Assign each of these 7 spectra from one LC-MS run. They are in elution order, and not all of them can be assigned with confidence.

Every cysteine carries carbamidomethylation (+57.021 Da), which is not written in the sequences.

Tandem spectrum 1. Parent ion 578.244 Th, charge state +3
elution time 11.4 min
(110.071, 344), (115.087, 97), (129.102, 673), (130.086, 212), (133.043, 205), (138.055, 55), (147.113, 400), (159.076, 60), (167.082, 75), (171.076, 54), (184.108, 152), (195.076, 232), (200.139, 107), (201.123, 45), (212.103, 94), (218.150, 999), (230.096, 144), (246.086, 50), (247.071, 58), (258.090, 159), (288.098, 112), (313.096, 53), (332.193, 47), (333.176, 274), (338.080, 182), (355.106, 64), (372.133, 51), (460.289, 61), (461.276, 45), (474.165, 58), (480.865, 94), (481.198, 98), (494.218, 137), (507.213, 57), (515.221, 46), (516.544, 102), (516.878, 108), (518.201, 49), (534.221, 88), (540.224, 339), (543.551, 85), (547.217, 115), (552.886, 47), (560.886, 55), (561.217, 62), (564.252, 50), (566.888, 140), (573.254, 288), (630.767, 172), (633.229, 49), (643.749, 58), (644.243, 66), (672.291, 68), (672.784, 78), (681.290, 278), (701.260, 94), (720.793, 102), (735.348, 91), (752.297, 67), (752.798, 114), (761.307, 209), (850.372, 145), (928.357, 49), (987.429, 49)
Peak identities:
110.071  Imm-H
129.102  y1-18
130.086  y1-17
133.043  Imm-C(cam)
147.113  y1
159.076  int(GT)
184.108  a2
195.076  b2-17
200.139  y2-18
201.123  y2-17
212.103  b2
218.150  y2
230.096  int(PC-28)
258.090  int(PC)
333.176  y3
355.106  b3-17
372.133  b3
461.276  y4
474.165  int(PCTD)
494.218  y8(2+)
518.201  int(DCNK)
540.224  y14(3+)
564.252  y10-18(2+)
573.254  y10(2+)
630.767  y11(2+)
672.291  y12-18(2+)
672.784  y12-17(2+)
681.290  y12(2+)
735.348  y6
752.297  y13-18(2+)
752.798  y13-17(2+)
761.307  y13(2+)
850.372  y7
987.429  y8
Call: NPCTDGTHDCNKN(deam)AK 0.60; else NPCTDGTHDCN(deam)KNAK 0.30

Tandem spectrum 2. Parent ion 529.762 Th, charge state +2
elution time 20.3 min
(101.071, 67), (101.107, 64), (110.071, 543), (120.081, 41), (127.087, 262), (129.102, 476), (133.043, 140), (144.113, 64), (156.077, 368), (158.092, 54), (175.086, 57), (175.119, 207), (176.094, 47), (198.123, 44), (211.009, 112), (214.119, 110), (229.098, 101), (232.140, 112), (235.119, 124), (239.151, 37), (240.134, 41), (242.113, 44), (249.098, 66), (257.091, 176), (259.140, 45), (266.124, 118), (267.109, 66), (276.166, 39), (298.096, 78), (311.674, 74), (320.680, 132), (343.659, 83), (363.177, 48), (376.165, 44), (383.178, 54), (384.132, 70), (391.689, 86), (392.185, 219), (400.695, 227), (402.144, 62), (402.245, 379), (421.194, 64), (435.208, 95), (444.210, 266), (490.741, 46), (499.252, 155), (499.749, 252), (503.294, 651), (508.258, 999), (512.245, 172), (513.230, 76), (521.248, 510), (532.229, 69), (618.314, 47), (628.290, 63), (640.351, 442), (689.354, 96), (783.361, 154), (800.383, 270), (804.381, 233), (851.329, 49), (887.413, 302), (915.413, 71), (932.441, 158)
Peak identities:
101.107  Imm-K
110.071  Imm-H
133.043  Imm-C(cam)
144.113  a1
158.092  y1-17
175.119  y1
232.140  y2
242.113  b2-17
259.140  b2
298.096  int(CH)
311.674  y6-18(2+)
320.680  y6(2+)
391.689  y7-18(2+)
392.185  y7-17(2+)
400.695  y7(2+)
402.144  b3-17
402.245  y4
435.208  y8-18(2+)
444.210  y8(2+)
503.294  y5
521.248  precursor-17(2+)
640.351  y6
783.361  y7-17
800.383  y7
887.413  y8
Call: (carb)-KSCHTGLGR 0.99
Chemical formula: C41H71N17O14S
Monoisotopic mass: 1057.5087 Da

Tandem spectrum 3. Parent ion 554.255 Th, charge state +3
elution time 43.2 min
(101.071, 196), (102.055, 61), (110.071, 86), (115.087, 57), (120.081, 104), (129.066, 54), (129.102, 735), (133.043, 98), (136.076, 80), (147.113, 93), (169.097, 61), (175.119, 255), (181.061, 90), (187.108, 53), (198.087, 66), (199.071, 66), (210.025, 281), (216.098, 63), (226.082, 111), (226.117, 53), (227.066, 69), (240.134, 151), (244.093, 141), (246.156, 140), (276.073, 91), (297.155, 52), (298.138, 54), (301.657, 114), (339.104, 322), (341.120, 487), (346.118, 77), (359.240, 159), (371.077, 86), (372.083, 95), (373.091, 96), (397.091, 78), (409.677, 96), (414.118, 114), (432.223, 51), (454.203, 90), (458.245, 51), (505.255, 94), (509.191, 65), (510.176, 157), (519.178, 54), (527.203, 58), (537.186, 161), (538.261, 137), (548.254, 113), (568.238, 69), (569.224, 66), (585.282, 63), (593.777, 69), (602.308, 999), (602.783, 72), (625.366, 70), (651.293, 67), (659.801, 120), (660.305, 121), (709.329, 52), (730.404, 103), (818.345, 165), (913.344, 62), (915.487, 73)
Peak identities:
101.071  a1
102.055  Imm-E
133.043  Imm-C(cam)
175.119  y1
216.098  a2
226.082  b2-18
227.066  b2-17
244.093  b2
301.657  y5(2+)
346.118  int(CGQ)
458.245  y8(2+)
505.255  y4
538.261  y9(2+)
548.254  precursor-18(3+)
568.238  b5-18
569.224  b5-17
585.282  y5-17
593.777  y10-18(2+)
602.308  y5
602.783  y10(2+)
651.293  y11-17(2+)
659.801  y11(2+)
660.305  y11(2+) isotope
730.404  y6
913.344  b8-18
915.487  y8
Call: QDVNECGQKPGLCR 0.99
Chemical formula: C65H109N23O24S2
Monoisotopic mass: 1659.7457 Da

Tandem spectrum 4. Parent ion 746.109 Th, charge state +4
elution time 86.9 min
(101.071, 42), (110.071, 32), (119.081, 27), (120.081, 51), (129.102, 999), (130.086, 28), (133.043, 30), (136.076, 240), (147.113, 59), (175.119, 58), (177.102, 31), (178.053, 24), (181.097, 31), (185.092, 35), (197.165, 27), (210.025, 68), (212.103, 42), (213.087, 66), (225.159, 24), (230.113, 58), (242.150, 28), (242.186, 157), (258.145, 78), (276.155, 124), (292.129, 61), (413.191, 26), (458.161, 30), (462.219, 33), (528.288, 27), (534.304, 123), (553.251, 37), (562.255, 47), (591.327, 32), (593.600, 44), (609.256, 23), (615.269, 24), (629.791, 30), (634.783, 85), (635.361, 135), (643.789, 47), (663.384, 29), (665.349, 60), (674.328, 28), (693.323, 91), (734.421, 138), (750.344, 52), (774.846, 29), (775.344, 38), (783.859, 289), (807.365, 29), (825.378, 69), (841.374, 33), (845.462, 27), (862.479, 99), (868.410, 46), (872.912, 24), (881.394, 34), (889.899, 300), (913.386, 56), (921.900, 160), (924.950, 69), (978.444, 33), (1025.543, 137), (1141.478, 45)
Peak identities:
101.071  Imm-Q
110.071  Imm-H
133.043  Imm-C(cam)
136.076  Imm-Y
175.119  y1
413.191  b7(2+)
458.161  int(NNND)
528.288  b5
534.304  y4
553.251  b10-18(2+)
562.255  b10(2+)
634.783  b11-18(2+)
643.789  b11(2+)
665.349  b6
693.323  b12(2+)
734.421  y6
750.344  b13(2+)
807.365  b14(2+)
825.378  b7
862.479  y7
913.386  b16-17(2+)
921.900  b16(2+)
978.444  b17(2+)
1025.543  y8
Call: RQATAHCPNSYVNNNDIYQVTPVYR isolated at M+1 0.90
Chemical formula: C128H194N40O41S
Monoisotopic mass: 2979.4046 Da

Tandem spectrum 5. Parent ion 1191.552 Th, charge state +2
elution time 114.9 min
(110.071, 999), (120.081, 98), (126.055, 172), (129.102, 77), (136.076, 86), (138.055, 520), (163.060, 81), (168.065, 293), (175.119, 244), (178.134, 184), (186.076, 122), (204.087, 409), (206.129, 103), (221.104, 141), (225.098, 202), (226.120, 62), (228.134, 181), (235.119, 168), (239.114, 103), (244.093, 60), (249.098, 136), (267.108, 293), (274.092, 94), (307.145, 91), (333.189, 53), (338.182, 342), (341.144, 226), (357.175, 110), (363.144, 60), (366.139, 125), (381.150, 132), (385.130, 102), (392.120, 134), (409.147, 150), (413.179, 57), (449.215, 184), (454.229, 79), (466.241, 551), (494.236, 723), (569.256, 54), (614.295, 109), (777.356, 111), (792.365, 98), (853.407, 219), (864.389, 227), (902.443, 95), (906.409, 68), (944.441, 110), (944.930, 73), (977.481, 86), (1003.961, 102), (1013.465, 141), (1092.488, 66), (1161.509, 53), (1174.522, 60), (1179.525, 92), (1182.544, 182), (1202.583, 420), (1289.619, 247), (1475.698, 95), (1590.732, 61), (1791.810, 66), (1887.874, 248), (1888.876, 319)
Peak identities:
110.071  Imm-H
120.081  Imm-F
136.076  Imm-Y
175.119  y1
226.120  int(PQ)
228.134  b2
235.119  int(HP)
239.114  int(EH-28)
244.093  int(NE)
249.098  int(EH-18)
267.108  int(EH)
338.182  y2
357.175  b3
363.144  int(NEH-18)
381.150  int(NEH)
413.179  int(PSNN)
449.215  y3-18
466.241  a4
494.236  b4
614.295  y4
777.356  y5
792.365  b7
864.389  y6
906.409  b8
944.441  y15(2+)
977.481  y7
1003.961  y16-18(2+)
1013.465  b17-18(2+)
1092.488  b9
1161.509  b10-18
1179.525  b10
1182.544  precursor-17(2+)
1202.583  y9
1289.619  y10
1475.698  y11
1887.874  y15
1888.876  y15 isotope
Call: LNEHPSNNWSPQLSYFEYR isolated at M+1 0.90
Chemical formula: C108H149N29O33
Monoisotopic mass: 2380.0873 Da

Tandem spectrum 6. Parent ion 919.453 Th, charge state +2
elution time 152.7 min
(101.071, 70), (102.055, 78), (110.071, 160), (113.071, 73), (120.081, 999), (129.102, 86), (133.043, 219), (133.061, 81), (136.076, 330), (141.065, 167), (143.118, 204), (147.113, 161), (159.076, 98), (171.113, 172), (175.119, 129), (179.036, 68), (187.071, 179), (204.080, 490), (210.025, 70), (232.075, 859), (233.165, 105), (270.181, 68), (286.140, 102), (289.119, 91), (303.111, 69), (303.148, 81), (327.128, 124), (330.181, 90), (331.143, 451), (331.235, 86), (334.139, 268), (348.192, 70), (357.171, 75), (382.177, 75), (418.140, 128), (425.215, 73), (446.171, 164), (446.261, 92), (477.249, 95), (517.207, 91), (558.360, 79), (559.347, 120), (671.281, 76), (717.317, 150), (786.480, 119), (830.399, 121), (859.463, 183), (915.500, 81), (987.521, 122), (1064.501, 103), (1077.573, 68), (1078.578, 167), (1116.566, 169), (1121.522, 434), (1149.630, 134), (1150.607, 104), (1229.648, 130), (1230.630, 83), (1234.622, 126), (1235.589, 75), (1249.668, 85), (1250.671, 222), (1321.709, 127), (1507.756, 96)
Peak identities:
102.055  Imm-E
129.102  y1-18
133.043  a1
136.076  Imm-Y
143.118  int(AV-28)
147.113  y1
159.076  int(DA-28)
171.113  int(AV)
187.071  int(DA)
204.080  a2
232.075  b2
286.140  int(AVD)
303.148  a3
331.143  b3
331.235  y3
446.171  b4
446.261  y4
517.207  b5
559.347  y5
671.281  b7-18
786.480  y7
1078.578  y9
1149.630  y10
1250.671  y11
1321.709  y12
1507.756  y14
Call: CAVDAATAYENILN(deam)AIK 0.95
Chemical formula: C79H128N20O28S
Monoisotopic mass: 1836.8928 Da

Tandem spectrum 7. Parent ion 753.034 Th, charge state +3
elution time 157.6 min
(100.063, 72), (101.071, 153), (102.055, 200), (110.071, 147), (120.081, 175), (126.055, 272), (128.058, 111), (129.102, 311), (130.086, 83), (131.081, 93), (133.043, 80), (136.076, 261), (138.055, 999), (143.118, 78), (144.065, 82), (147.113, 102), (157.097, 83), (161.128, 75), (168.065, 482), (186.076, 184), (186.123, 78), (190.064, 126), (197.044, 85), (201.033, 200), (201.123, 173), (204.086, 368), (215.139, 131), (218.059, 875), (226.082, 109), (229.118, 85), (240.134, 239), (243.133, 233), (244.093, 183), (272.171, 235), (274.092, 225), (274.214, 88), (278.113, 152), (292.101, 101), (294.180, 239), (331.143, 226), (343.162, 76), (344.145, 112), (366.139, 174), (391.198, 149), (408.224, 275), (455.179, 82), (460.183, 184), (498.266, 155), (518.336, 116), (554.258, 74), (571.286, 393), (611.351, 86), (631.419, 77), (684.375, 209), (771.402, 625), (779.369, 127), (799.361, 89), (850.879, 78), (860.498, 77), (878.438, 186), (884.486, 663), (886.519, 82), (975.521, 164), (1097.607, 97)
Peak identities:
102.055  Imm-E
120.081  Imm-F
129.102  y1-18
130.086  y1-17
133.043  Imm-C(cam)
136.076  Imm-Y
147.113  y1
190.064  a2
218.059  b2
294.180  y2
331.143  b3
343.162  int(DLN)
344.145  int(LDD)
391.198  y3-17
408.224  y3
460.183  b4
554.258  y4-17
571.286  y4
684.375  y5
771.402  y6
884.486  y7
1097.607  y9
Call: GCIELDDLNENVLSLYNFK isolated at M+1 0.90
Chemical formula: C99H154N24O34S
Monoisotopic mass: 2255.0780 Da

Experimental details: Species: Homo sapiens. Proteolysis was carried out with trypsin. Fragmentation type: HCD.